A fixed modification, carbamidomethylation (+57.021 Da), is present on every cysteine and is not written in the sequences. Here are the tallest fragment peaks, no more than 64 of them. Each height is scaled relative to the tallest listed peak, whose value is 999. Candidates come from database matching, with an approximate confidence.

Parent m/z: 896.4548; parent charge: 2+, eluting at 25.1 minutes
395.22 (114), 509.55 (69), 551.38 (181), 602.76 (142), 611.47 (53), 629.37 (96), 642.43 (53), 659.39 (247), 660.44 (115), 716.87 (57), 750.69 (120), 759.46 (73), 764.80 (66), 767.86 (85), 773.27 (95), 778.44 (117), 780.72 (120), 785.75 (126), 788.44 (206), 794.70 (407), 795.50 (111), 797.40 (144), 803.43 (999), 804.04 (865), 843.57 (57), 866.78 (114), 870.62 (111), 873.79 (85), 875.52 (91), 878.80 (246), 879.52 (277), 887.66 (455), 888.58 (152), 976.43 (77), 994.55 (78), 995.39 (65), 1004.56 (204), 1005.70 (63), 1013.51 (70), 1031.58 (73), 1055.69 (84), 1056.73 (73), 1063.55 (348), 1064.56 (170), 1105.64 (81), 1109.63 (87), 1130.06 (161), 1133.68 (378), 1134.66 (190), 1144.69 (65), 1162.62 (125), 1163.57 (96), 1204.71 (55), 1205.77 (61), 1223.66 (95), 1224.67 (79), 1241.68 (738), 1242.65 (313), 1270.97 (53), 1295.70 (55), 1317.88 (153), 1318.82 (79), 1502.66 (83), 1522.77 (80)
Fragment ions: 659.39 [y5] | 788.44 [y6] | 1031.58 [y8] | 1144.69 [y9] | 1241.68 [y10] | 767.86 [y12++] | 395.22 [b3] | 551.38 [b4] | 875.52 [b7] | 1004.56 [b8] | 1133.68 [b9] | 1204.71 [b10] | 794.70 [b13++] | 642.43 [y5-NH3] | 1013.51 [y8-H2O] | 1223.66 [y10-H2O] | 1105.64 [a9] | 887.66 [p-H2O++] | 660.44 [y5 M+1] | 1005.70 [b8 M+1] | 1134.66 [b9 M+1] | 1242.65 [y10 M+1]
Plausible peptides: {"AWHRPINEEAINRW": "99%"}
PTMs: none
Formula: C81H118N26O21
Share of listed intensity explained: 40%
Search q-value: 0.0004
Protein match: Uncharacterized protein (Tb07.22O10.790, Q57XL2)
Location: 281-294
Species: Trypanosoma brucei
Measured neutral mass: 1790.895 Da
Order taken from the database: A1-W2, I11-R13

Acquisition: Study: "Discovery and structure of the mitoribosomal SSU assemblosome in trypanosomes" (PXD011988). Material from Trypanosoma brucei brucei TREU927 was analysed. Experimental condition: strain: TREU927; material: affinity-purified mitoribosomal small subunit assembly intermediate. Protein cleavage by trypsin. Instrument of acquisition: LTQ Orbitrap Elite. Fragment tolerance: 0.5 m/z.